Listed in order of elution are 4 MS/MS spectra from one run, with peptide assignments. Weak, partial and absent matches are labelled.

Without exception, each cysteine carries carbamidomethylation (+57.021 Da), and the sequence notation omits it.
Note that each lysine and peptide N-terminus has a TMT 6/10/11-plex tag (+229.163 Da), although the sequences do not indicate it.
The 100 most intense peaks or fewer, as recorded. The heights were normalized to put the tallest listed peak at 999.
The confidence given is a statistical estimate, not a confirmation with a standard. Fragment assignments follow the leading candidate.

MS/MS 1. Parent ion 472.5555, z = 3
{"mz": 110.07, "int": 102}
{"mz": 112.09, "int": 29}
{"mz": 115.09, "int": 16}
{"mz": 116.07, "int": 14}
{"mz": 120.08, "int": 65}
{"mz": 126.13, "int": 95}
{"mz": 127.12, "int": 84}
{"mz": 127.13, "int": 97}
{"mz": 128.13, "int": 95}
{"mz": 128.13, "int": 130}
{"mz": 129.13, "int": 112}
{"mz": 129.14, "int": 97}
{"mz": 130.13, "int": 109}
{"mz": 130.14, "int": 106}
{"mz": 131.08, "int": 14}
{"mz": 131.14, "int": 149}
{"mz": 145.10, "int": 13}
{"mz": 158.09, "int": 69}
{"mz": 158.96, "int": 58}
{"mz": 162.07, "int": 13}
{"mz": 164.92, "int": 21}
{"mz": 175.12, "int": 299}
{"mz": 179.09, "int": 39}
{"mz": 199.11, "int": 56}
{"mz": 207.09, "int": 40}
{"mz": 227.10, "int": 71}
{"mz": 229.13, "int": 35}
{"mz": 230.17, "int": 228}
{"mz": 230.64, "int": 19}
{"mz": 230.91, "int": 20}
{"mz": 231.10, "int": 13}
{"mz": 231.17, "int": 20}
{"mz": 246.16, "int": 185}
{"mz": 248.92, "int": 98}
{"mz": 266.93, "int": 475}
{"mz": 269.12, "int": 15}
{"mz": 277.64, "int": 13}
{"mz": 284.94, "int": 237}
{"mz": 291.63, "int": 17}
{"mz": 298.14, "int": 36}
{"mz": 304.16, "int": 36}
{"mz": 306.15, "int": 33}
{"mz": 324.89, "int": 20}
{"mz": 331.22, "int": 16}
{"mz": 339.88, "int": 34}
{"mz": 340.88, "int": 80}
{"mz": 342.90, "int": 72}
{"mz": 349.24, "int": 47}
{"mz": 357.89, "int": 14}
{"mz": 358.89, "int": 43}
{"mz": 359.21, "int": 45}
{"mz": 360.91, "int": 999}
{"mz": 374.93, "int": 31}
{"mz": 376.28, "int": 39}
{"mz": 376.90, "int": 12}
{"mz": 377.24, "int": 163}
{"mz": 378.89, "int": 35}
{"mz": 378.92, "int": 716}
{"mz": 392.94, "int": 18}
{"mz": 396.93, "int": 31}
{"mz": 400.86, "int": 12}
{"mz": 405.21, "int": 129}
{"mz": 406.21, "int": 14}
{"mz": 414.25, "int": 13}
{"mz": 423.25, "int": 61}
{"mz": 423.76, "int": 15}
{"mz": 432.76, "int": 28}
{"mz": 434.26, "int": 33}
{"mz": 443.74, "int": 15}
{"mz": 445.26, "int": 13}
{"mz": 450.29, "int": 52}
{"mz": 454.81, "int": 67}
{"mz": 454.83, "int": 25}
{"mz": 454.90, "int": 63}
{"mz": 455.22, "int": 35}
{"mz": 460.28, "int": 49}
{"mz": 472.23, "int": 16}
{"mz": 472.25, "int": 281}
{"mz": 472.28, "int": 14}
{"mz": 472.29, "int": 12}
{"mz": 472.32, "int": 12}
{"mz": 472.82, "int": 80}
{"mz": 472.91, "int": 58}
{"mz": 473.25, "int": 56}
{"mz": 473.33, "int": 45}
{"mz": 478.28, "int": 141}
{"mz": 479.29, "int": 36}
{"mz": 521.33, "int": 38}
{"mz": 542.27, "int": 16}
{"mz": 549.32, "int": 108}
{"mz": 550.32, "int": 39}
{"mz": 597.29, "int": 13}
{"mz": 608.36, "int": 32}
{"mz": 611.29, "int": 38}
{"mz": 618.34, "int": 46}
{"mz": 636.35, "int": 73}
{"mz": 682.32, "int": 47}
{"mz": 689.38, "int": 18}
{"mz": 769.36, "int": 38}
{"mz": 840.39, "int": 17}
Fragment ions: 175.12 y1, 230.17 cleaved tag, 377.24 b1, 131.14 reporter, 478.28 b2, 128.13 reporter, 405.21 y3, 129.13 reporter, 130.13 reporter, 549.32 b3, 130.14 reporter, 110.07 imm. H, 127.13 reporter, 129.14 reporter, 128.13 reporter, 126.13 reporter, 127.12 reporter, 636.35 b4, 158.09 y1-NH3, 120.08 imm. F, 450.29 a2, 460.28 b2-H2O, 349.24 a1, 682.32 y6-H3PO4, 618.34 b4-H2O, 550.32 b3+i, 611.29 y5-H3PO4, 769.36 y7-H3PO4, 521.33 a3, 479.29 b2+i, 304.16 y2, 306.15 y5-H3PO4(2+), 608.36 a4, 112.09 imm. R-NH3, 689.38 b5-H2O, 840.39 y8-H3PO4, 542.27 y4, 406.21 y3+i
Peptide candidates:
1. FTASAS[Phospho]HTER | confident
Formula: C54[13C]4H92N16[15N]O22P
Bonds covered: 8 of 9
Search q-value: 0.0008

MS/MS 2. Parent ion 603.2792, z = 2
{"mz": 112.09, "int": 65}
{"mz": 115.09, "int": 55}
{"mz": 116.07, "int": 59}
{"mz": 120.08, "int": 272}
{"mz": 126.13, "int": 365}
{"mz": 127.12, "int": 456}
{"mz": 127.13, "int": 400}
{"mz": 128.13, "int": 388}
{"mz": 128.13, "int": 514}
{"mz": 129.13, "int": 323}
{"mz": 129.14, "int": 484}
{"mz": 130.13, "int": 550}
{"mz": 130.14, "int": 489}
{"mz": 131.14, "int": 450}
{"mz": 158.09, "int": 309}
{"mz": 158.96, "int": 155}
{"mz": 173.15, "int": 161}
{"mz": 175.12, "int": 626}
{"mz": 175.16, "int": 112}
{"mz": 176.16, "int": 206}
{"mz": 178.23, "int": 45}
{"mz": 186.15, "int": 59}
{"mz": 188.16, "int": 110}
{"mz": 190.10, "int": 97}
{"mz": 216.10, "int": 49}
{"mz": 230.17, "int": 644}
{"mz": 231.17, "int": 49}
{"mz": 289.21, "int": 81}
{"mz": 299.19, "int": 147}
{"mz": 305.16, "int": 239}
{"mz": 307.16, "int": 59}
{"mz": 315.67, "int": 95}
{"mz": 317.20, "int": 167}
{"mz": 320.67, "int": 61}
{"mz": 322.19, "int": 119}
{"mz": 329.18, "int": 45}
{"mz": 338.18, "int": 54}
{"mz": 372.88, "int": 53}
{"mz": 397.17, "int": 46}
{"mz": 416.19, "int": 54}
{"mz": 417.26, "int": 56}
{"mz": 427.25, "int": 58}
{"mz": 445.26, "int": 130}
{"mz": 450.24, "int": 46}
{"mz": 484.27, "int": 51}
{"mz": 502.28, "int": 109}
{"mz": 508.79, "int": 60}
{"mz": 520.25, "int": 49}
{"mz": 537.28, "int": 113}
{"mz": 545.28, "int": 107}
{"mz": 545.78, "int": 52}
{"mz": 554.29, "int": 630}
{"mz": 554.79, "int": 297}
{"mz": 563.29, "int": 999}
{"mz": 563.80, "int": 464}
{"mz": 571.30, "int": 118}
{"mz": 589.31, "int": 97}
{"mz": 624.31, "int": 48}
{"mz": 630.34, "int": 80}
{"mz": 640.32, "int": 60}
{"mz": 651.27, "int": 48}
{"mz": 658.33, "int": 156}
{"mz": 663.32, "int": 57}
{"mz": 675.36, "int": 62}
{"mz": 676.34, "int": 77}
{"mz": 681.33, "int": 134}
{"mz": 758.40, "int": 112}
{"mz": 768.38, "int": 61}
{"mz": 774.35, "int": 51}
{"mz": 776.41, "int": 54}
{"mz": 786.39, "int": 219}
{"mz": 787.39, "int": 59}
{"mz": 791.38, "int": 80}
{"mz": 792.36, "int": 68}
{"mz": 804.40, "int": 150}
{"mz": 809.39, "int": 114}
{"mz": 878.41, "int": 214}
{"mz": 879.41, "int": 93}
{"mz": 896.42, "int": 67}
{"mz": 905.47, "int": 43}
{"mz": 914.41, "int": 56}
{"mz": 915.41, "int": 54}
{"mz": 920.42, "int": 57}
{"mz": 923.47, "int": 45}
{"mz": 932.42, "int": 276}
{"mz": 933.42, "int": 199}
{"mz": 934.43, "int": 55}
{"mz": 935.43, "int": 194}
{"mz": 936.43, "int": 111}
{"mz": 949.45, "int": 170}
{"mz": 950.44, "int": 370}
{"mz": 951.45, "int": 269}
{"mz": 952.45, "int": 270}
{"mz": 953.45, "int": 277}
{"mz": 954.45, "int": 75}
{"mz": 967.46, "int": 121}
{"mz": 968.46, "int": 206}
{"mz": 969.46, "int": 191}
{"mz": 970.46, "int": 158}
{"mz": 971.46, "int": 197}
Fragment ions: 230.17 cleaved tag, 554.29 precursor-H3PO4(2+), 175.12 y1, 130.13 reporter, 128.13 reporter, 130.14 reporter, 129.14 reporter, 127.12 reporter, 131.14 reporter, 127.13 reporter, 128.13 reporter, 126.13 reporter, 129.13 reporter, 158.09 y1-NH3, 554.79 precursor-H3PO4(2+)+i, 120.08 imm. F, 305.16 y2-NH3, 786.39 b6-H3PO4, 658.33 b5-H3PO4, 681.33 y6, 322.19 y2, 571.30 b4-H3PO4, 809.39 y7, 537.28 y4, 791.38 y7-H2O, 792.36 y7-NH3, 112.09 imm. R-NH3, 787.39 b6-H3PO4+i, 427.25 b2-H3PO4, 663.32 y6-H2O, 484.27 b3-H3PO4, 520.25 y4-NH3, 231.17 cleaved tag+i, 624.31 y5, 651.27 b4-H2O, 450.24 y3, 397.17 b1
Peptide candidates:
1. S[Phospho]QGSSQFR | confident
Formula: C44[13C]4H78N14[15N]O19P
Bonds covered: 7 of 7
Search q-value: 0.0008

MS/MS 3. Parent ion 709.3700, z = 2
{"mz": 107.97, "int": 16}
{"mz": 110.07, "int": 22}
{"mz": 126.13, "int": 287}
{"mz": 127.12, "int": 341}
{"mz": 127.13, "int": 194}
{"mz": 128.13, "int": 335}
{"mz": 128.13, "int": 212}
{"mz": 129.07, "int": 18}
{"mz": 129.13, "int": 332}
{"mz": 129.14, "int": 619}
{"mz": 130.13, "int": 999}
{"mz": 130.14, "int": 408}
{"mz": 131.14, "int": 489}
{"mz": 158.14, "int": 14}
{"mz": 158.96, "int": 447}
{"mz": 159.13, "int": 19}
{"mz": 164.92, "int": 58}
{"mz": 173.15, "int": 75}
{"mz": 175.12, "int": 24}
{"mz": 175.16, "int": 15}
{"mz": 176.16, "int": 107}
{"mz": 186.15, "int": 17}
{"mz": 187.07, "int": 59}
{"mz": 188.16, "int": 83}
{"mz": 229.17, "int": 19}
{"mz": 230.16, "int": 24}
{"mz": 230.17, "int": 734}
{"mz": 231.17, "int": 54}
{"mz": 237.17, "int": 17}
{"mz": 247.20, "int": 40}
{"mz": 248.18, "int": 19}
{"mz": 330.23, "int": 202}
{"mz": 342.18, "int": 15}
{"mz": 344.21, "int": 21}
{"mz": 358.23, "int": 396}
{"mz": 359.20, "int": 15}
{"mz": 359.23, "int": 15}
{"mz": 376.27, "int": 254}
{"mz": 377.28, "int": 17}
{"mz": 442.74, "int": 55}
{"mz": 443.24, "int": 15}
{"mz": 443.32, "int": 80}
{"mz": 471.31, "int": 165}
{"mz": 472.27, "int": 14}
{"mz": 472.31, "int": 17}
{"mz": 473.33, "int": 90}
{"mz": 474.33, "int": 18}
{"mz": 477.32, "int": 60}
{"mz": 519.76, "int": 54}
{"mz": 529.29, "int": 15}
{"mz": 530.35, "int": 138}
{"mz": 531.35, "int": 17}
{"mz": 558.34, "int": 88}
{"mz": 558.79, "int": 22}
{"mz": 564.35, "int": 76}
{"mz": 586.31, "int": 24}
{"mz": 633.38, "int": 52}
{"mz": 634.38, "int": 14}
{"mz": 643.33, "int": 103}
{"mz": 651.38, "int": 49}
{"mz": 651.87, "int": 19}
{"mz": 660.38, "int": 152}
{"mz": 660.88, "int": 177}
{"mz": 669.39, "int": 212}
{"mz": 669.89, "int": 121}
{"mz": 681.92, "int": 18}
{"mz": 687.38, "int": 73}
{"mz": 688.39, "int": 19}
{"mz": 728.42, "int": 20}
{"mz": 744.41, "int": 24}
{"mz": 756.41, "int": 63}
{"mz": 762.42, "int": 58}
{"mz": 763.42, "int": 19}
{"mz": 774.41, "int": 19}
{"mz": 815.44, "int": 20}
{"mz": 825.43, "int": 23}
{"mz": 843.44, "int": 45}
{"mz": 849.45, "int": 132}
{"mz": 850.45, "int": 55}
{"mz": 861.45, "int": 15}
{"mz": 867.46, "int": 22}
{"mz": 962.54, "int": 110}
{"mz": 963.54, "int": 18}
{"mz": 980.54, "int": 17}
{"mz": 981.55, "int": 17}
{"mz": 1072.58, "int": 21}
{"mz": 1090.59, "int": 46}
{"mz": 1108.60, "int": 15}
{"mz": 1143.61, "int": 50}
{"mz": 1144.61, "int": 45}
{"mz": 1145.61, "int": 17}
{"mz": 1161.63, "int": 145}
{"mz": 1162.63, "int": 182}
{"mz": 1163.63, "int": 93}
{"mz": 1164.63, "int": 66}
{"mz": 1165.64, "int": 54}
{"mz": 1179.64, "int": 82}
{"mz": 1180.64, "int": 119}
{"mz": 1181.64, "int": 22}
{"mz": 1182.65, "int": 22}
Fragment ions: 130.13 reporter, 230.17 cleaved tag, 129.14 reporter, 131.14 reporter, 130.14 reporter, 358.23 b1, 127.12 reporter, 128.13 reporter, 129.13 reporter, 126.13 reporter, 376.27 y1, 128.13 reporter, 330.23 a1, 127.13 reporter, 660.88 precursor-H3PO4(2+)+i, 471.31 b2, 660.38 precursor-H3PO4(2+), 530.35 a3, 849.45 y6-H3PO4, 962.54 y7-H3PO4, 558.34 b3, 443.32 a2, 564.35 y3, 687.38 b4, 756.41 b5-H3PO4, 477.32 y2, 762.42 y5-H3PO4, 850.45 y6-H3PO4+i, 231.17 cleaved tag+i, 633.38 y4-H3PO4, 843.44 b6-H3PO4, 688.39 b4+i, 763.42 y5-H3PO4+i, 963.54 y7-H3PO4+i, 472.31 b2+i, 377.28 y1+i, 531.35 a3+i, 359.23 b1+i, 634.38 y4-H3PO4+i
Peptide candidates:
1. QLSES[Phospho]STK | leaning
2. QLSESS[Phospho]TK | doubtful

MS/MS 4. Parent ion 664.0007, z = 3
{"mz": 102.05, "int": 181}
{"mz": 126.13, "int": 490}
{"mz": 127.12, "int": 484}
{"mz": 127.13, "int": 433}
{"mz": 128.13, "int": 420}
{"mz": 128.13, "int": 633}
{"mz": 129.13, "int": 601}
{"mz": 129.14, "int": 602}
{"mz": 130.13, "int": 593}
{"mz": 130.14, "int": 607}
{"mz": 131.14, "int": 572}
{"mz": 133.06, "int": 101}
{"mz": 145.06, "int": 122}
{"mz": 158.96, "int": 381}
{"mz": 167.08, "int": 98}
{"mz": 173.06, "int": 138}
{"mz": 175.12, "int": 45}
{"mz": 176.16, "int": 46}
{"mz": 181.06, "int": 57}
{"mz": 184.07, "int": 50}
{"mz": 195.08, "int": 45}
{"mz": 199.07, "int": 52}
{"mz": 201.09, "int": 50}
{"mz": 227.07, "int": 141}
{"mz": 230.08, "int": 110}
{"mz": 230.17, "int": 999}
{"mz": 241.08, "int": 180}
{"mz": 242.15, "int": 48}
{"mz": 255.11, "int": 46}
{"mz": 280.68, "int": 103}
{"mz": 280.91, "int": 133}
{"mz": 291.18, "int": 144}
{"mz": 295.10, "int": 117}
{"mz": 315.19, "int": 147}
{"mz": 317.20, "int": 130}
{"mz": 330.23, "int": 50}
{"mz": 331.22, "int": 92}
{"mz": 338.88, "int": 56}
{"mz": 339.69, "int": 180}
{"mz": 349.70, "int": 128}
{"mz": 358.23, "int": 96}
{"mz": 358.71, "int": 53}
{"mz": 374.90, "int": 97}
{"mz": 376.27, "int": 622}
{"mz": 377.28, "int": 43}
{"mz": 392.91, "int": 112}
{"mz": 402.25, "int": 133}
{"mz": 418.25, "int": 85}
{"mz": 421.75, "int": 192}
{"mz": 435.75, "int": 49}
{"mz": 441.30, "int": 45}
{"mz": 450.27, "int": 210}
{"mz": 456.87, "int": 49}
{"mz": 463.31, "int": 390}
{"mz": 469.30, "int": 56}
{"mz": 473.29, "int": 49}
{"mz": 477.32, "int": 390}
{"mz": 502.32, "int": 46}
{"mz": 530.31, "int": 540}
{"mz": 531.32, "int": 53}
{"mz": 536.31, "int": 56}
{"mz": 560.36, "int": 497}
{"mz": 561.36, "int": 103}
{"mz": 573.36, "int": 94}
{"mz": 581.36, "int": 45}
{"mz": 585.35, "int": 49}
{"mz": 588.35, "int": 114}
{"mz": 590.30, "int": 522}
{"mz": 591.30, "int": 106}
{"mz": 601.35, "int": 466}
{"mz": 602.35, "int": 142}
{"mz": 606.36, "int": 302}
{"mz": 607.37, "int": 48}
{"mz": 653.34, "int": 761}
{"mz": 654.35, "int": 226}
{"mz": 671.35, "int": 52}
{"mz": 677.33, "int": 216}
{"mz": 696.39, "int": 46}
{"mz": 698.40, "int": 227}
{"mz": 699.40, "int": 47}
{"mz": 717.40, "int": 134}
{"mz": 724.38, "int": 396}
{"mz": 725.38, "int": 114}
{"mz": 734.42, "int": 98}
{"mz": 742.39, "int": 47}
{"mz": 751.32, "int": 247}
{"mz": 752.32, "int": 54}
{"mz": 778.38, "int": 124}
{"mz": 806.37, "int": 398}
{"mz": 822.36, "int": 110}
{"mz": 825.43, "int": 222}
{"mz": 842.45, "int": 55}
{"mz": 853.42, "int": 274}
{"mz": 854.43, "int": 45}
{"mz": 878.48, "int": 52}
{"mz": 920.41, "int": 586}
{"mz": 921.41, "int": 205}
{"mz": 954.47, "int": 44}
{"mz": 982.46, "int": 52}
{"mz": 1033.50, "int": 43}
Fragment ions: 230.17 cleaved tag, 128.13 reporter, 376.27 y1, 130.14 reporter, 129.14 reporter, 129.13 reporter, 130.13 reporter, 131.14 reporter, 530.31 b3, 126.13 reporter, 127.12 reporter, 601.35 b4, 127.13 reporter, 128.13 reporter, 477.32 y2, 606.36 y3, 102.05 imm. E, 602.35 b4+i, 717.40 y4-NH3, 402.25 b2, 588.35 y3-H2O, 734.42 y4, 573.36 a4, 331.22 b1, 358.71 y4-H2O(2+), 531.32 b3+i, 878.48 y6, 607.37 y3+i, 502.32 a3, 377.28 y1+i
Peptide candidates:
1. TAQALS[Phospho]SGSGSQETK | leaning
2. TAQALSS[Phospho]GSGSQETK | doubtful

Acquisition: The sample analysed here came from Homo sapiens. The study asks how melanoma-secreted factors change tumor-associated and peripheral blood B cells. EBV-immortalized B cells from melanoma patients were cultured in autologous melanoma-conditioned medium or control (mock) medium and profiled by TMT-labelled proteomics and phosphoproteomics alongside RNA-seq. Sample details: material: EBV-immortalized B cells (peripheral blood and tumor-associated); extract: TiO2 phosphopeptide enrichment; fraction: 9. The proteins were cleaved with trypsin. Fragmentation by HCD; spectra measured on Orbitrap Fusion Lumos.